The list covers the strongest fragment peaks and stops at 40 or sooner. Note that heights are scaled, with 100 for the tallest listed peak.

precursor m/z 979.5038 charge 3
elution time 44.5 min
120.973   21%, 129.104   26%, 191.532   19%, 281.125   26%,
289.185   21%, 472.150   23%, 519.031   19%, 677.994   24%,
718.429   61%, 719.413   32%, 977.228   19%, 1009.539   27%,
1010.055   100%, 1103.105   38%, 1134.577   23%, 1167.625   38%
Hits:
  EGGMDIESVPEELIYKVN(+0.98)VDPIYGLR, probability 0.40
Interpreted peaks:
- 718.43: y6
- 1010.06: y17++
- 1103.11: y19++
- 1167.63: y20++
- 472.15: b5-H2O

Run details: Species sampled: Acididesulfobacillus acetoxydans. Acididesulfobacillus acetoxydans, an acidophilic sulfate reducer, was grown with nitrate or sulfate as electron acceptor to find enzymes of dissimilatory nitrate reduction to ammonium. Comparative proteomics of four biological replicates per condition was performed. The sample: strain: DSM 29876; material: cells; medium: anoxic basal medium with glycerol and yeast extract; time: mid-exponential phase; treatment: nitrate as electron acceptor (20 mM nitrate). The protease used was trypsin. Instrument: Orbitrap Exploris 480, HCD.